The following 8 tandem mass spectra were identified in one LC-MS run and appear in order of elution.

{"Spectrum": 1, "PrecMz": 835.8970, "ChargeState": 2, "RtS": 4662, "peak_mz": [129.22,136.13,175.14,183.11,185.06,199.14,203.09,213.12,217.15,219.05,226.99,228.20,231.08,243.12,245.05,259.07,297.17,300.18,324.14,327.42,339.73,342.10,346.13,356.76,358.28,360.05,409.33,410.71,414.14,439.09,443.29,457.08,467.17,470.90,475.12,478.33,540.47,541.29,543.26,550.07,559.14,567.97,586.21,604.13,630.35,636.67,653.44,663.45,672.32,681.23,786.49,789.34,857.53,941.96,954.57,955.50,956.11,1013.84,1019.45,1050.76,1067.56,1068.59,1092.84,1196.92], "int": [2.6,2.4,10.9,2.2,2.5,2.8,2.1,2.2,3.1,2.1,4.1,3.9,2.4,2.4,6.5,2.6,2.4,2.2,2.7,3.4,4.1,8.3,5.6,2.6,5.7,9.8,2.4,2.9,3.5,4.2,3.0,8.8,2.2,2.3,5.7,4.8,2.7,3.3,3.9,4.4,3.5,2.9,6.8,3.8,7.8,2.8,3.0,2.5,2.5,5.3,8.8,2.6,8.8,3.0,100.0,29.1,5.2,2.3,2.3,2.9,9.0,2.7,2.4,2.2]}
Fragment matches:
- 175.14: y1 +R
- 630.35: y5
- 786.49: y7 +GV
- 857.53: y8 +A
- 954.57: y9 +P
- 1067.56: y10 +L
- 245.05: b2 +ED
- 360.05: b3 +D
- 475.12: b4 +D
- 604.13: b5 +E
- 226.99: b2-18
- 342.10: b3-18
- 457.08: b4-18
- 586.21: b5-18
- 217.15: a2
- 955.50: y9 isotope
- 1068.59: y10 isotope
Possible peptides:
1. EDDDELPAGVNELVR	99%
PTMs: none; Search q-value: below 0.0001; Order taken from the database: E1-D2, G9-V10, N11-V14

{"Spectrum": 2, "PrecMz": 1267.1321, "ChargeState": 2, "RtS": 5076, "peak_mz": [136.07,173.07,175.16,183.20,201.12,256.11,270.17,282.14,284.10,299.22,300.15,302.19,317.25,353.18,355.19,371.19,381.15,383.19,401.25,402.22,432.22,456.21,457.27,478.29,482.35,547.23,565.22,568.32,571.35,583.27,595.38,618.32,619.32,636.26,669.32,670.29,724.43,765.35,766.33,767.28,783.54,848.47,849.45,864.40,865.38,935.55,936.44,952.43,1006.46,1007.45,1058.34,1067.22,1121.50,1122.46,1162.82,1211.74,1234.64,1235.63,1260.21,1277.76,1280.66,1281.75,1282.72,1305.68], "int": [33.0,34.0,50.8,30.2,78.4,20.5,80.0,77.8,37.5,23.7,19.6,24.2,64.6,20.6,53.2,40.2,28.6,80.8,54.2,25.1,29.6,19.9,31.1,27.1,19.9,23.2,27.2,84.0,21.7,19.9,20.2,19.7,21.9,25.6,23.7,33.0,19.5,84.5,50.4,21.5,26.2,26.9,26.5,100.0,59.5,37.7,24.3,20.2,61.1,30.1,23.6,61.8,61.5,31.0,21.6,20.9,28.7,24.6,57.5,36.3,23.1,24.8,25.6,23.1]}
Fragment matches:
- 175.16: y1 +R
- 317.25: y3 +AA
- 432.22: y4 +D
- 595.38: y5 +Y
- 848.47: y8 +GPV
- 935.55: y9 +S
- 1006.46: y10 +A
- 1121.50: y11 +D
- 1234.64: y12 +I
- 1305.68: y13 +A
- 1067.22: y21^2
- 201.12: b2 +VT
- 401.25: b4 +VT
- 670.29: b7 +PGD
- 299.22: y3-18
- 183.20: b2-18
- 282.14: b3-18
- 383.19: b4-18
- 765.35: b8-18
- 1281.75: b13-18
- 1282.72: b13-17
- 173.07: a2
- 783.54: b8 or y15^2
- 136.07: immonium Y
- 766.33: b8-18 isotope
- 936.44: y9 isotope
- 1007.45: y10 isotope
- 1122.46: y11 isotope
- 1235.63: y12 isotope
Possible peptides:
1. VTVTPGDIGQPYAIDASGPVYDAAR	99%
PTMs: none; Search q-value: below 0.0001; Order taken from the database: V1-T2, V3-T4, P5-D7, I8-Y12, G18-V20

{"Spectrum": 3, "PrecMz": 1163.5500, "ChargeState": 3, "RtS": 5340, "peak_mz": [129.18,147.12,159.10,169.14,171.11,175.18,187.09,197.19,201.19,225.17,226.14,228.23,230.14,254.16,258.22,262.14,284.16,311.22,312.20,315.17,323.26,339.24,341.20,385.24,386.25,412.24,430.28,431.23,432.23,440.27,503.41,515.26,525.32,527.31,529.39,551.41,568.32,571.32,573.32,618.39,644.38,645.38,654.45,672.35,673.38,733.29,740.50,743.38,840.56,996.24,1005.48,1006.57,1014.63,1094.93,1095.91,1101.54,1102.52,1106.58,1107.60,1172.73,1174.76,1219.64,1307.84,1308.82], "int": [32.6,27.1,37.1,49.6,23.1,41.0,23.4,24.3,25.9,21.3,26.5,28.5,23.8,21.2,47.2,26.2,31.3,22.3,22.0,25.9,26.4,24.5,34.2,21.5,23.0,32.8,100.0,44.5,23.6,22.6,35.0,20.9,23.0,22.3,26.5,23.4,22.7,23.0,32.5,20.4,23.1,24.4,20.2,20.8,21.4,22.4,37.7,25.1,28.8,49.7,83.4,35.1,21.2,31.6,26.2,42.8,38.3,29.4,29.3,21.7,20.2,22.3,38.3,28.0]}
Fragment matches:
- 147.12: y1 +K
- 262.14: y2 +D
- 430.28: y4 +PA
- 529.39: y5 +V
- 644.38: y6 +D
- 1101.54: y11
- 551.41: y11^2
- 1172.73: y12 +A
- 258.22: b2 +AW
- 386.25: b3 +Q
- 515.26: b4 +E
- 733.29: b12^2
- 129.18: y1-18
- 315.17: y3-18
- 230.14: a2
- 159.10: immonium W
Possible peptides:
1. AWQETWSDRGTFNVANPVGSLAPTDGSDVPADK	90%
PTMs: none; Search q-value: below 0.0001; Order taken from the database: A1-W2, T5-F12, N13-L21, P23-S27, P30-A31

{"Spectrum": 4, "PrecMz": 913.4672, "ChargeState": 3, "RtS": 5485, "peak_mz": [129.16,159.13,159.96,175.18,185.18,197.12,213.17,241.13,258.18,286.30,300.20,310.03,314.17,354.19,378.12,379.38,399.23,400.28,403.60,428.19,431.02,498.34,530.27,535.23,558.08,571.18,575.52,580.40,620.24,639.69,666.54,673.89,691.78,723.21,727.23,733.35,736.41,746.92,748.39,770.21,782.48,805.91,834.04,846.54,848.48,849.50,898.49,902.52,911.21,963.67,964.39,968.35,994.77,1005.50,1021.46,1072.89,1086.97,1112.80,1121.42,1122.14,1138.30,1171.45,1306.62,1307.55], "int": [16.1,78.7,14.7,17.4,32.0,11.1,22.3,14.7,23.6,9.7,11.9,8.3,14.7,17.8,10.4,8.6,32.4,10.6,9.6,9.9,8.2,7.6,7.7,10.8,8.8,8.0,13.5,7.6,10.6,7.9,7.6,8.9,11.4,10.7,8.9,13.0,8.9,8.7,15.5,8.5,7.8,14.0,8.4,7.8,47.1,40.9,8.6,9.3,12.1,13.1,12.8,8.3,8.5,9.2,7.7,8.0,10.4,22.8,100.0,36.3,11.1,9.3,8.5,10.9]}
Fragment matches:
- 175.18: y1 +R
- 379.38: y3 +FG
- 620.24: y5 +QI
- 848.48: y7 +PM
- 1306.62: y11
- 1072.89: y18^2
- 1121.42: y19^2 +P
- 213.17: b2 +VI
- 399.23: b3 +W
- 498.34: b4 +V
- 666.54: b11^2
- 994.77: b17^2
- 733.35: y6-18
- 185.18: a2
- 159.13: immonium W
- 400.28: b3 isotope
Possible peptides:
1. VIWVPGNHELWTTNKDPMQIFGR	99%
PTMs: none; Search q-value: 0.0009; Order taken from the database: V1-I2, G6-W11, T13-D16, Q19-I20, F21-G22

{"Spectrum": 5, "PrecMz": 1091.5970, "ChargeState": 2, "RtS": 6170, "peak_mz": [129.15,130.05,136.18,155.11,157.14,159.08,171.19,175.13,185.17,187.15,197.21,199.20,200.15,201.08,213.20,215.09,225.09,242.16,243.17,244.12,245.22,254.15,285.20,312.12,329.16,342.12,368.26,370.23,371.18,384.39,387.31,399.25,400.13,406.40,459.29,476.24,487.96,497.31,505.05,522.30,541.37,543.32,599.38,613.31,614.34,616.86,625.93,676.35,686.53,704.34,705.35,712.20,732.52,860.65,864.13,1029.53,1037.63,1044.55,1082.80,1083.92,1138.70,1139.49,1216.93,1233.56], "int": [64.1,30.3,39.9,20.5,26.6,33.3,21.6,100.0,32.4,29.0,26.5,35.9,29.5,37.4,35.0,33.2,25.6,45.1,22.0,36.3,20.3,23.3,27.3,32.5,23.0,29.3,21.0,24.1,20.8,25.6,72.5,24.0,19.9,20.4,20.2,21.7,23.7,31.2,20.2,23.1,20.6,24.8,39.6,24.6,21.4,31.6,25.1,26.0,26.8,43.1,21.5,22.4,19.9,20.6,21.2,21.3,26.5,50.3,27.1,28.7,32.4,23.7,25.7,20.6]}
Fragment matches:
- 175.13: y1 +R
- 387.31: y3 +VL
- 599.38: y5 +PD
- 1138.70: y10
- 329.16: b3 +GRD
- 704.34: b6 +YVI
- 1044.55: b9 +PQD
- 157.14: y1-18
- 370.23: y3-17
- 197.21: b2-17
- 312.12: b3-17
- 676.35: a6
- 686.53: b12^2 or b6-18
- 1082.80: p-18^2
- 136.18: immonium Y
- 705.35: b6 isotope
Possible peptides:
1. GRDYVIPQDVVEVIPDVLR	90%
PTMs: none; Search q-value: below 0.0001; Order taken from the database: G1-D3, Y4-I6, P7-D9, V10-I14, P15-D16, V17-L18

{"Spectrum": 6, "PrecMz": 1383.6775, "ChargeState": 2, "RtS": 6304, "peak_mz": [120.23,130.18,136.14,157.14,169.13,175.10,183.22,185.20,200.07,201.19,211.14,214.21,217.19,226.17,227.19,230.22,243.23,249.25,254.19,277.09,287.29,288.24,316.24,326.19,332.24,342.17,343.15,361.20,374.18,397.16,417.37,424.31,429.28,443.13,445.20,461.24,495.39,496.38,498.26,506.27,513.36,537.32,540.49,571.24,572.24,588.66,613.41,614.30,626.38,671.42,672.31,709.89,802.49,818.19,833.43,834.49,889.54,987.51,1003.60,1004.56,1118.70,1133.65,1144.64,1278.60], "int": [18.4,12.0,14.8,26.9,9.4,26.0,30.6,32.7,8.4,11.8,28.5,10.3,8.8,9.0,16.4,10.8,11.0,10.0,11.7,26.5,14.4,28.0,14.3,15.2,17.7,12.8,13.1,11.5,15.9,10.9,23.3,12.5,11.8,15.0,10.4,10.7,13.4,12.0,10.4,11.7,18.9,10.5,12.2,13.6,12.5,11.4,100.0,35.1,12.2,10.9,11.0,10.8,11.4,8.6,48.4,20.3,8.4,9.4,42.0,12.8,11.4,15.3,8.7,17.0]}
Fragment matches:
- 175.10: y1 +R
- 288.24: y2 +L
- 417.37: y3 +E
- 613.41: y5 +PV
- 833.43: y7 +GY
- 1003.60: y9 +GI
- 1118.70: y10 +D
- 1278.60: y11 +C(+57.02)
- 818.19: y14^2 +DQI
- 185.20: b2 +AL
- 332.24: b3 +F
- 461.24: b4 +E
- 671.42: b6 +PI
- 802.49: b7 +M
- 157.14: a2 or y1-18
- 120.23: immonium F
- 136.14: immonium Y
- 614.30: y5 isotope
- 834.49: y7 isotope
- 1004.56: y9 isotope
Possible peptides:
1. ALFEPIMTQTDQIC(+57.02)DGIGYPVELR	99%
PTMs: carbamidomethylation on C14; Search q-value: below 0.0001; Order taken from the database: A1-L2, P5-I6, T8-T10, D11-I13, G16-I17, G18-Y19, P20-V21

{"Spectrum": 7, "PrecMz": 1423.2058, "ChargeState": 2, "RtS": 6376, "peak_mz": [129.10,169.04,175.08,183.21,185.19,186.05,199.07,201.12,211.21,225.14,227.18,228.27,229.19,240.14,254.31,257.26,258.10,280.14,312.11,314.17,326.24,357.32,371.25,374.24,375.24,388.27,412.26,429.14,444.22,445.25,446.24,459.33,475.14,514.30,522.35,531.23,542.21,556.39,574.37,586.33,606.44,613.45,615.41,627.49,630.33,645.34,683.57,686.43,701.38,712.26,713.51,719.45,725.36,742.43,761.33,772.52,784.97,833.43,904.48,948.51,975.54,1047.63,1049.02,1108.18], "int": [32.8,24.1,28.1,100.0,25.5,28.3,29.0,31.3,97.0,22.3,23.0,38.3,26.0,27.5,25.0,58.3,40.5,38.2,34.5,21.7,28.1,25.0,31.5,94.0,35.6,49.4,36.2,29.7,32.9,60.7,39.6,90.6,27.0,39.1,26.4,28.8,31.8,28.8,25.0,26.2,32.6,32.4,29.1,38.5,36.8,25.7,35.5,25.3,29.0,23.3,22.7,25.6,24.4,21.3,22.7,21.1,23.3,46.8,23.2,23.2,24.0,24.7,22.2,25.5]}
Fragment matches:
- 388.27: y3 +LQK
- 459.33: y4 +A
- 606.44: y5 +F
- 719.45: y6 +L
- 833.43: y7 +N
- 904.48: y8 +A
- 975.54: y9 +A
- 201.12: b2 +VT
- 574.37: b5 +PIY
- 645.34: b6 +A
- 129.10: y1-18
- 257.26: y2-18
- 701.38: y6-18
- 183.21: b2-18
- 280.14: b3-18
- 556.39: b5-18
- 627.49: b6-18
- 742.43: b7-17
- 1047.63: b10-17
Possible peptides:
1. VTPIYANASFVFNDTDDAANLFALQK	90%
PTMs: none; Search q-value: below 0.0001; Order taken from the database: V1-T2, P3-Y5, N7-D17, L24-K26

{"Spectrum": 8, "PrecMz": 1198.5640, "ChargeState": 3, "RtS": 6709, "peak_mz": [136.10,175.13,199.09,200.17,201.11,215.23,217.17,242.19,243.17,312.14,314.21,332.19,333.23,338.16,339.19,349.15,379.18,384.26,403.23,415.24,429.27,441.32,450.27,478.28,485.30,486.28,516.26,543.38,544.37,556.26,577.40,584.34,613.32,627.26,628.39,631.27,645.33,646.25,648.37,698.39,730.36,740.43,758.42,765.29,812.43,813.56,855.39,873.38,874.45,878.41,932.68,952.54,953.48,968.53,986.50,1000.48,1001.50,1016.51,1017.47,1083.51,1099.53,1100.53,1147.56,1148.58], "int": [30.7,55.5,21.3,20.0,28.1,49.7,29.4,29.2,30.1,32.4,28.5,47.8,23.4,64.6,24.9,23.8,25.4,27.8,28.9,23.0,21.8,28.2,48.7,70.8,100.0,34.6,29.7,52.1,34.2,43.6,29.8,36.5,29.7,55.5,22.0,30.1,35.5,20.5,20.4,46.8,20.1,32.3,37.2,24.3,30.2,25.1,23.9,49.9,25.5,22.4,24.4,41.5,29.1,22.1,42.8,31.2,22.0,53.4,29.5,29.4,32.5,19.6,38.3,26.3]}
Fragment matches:
- 175.13: y1 +R
- 338.16: y2 +Y
- 485.30: y3 +F
- 584.34: y4 +V
- 698.39: y5 +N
- 812.43: y6 +N
- 1016.51: y8 +GM(+15.99)
- 243.17: b2 +EI
- 645.33: b6
- 758.42: b7 +L
- 873.38: b8 +D
- 986.50: b9 +I
- 1099.53: b10 +L
- 932.68: b17^2
- 312.14: b3-18
- 441.32: b4-18
- 556.26: b5-18
- 627.26: b6-18
- 855.39: b8-18
- 215.23: a2
- 730.36: a7
- 136.10: immonium Y
- 486.28: y3 isotope
- 628.39: b6-18 isotope
- 874.45: b8 isotope
- 1017.47: y8 isotope
- 1100.53: b10 isotope
Possible peptides:
1. EISEDALDILSEEAYNAALGAAAIM(+15.99)GM(+15.99)NNVFYR	90%
PTMs: oxidation on M25 and oxidation on M27; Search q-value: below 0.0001; Order taken from the database: E1-I2, S3-A6, S11-A17, A18-M25, G26-M27

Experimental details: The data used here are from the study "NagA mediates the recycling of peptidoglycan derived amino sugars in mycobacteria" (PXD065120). Material from Mycolicibacterium smegmatis was analysed. The sample: material: whole cells; medium: Middlebrook 7H9; time: mid-exponential phase (OD600 0.8); genotype: wild type. Digest: trypsin. The data come from Orbitrap Fusion. Fragment masses are of low resolution, good to about 0.5 m/z.